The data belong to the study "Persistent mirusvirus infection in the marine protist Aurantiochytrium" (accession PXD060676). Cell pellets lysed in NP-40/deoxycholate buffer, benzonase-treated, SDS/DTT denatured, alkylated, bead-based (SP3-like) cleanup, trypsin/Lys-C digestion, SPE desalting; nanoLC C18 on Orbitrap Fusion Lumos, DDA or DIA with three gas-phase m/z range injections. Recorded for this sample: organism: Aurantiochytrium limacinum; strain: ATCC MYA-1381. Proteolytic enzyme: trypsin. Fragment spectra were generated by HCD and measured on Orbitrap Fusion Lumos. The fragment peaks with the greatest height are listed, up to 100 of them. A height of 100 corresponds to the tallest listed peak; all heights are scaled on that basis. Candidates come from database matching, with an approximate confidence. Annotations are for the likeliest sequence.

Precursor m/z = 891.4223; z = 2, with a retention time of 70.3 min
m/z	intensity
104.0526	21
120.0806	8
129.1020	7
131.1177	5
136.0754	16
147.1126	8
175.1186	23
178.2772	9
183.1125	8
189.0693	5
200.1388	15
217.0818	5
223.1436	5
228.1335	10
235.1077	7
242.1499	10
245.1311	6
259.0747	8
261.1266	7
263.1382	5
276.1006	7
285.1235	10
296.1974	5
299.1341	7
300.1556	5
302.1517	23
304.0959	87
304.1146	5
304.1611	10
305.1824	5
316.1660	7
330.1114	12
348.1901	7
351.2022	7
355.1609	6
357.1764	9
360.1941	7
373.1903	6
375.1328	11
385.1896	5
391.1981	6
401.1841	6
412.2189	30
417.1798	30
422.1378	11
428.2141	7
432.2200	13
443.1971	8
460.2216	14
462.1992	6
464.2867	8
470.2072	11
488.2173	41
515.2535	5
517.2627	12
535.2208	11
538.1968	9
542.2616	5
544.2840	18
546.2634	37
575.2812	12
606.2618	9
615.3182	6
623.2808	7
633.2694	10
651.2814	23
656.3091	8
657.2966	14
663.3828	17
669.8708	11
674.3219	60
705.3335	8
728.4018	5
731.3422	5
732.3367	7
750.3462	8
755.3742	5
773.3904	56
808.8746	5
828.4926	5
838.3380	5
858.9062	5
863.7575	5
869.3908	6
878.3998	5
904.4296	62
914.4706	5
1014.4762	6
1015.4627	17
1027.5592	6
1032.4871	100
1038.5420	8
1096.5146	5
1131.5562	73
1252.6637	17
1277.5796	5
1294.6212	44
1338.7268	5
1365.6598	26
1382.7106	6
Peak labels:
- y1 +R, 175.1186
- y2 +E, 304.1611
- y3 +Q, 432.2200
- y4 +N, 546.2634
- y5 +Q, 674.3219
- y6 +V, 773.3904
- y7 +M, 904.4296
- y8 +Q, 1032.4871
- y9 +V, 1131.5562
- y10 +Y, 1294.6212
- y11 +A, 1365.6598
- b3 +DGM, 304.0959
- b4 +L, 417.1798
- b5 +A, 488.2173
- b6 +Y, 651.2814
- b7 +V, 750.3462
- b8 +Q, 878.3998
- y5-18, 656.3091
- y5-17, 657.2966
- y6-18, 755.3742
- y8-18, 1014.4762
- y8-17, 1015.4627
- b5-18, 470.2072
- b6-18, 633.2694
- b7-18, 732.3367
- a3, 276.1006
- a5, 460.2216
- a6, 623.2808
- int(GM), 189.0693
- int(VQ-28), 200.1388
- int(VQ), 228.1335
- int(AY), 235.1077
- int(ML), 245.1311
- int(YV), 263.1382
- int(GML), 302.1517
- int(MLA), 316.1660
- int(LAY), 348.1901
- int(GMLA), 373.1903
- int(YVQ), 391.1981
- M immonium, 104.0526
- Y immonium, 136.0754
Rank 1: DGMLAYVQMVQNQER
Confidence: 99%
Could also be: nothing close
Chemical formula: C74H120N22O25S2
Calculated monoisotopic mass: 1780.8236 Da
Precursor mass error: +3.6 ppm
Explained intensity: 66%
Cleavages seen: 12 of 14
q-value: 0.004
Cleavage: one end was not made by the enzyme
Order not shown by the fragments: D1-M3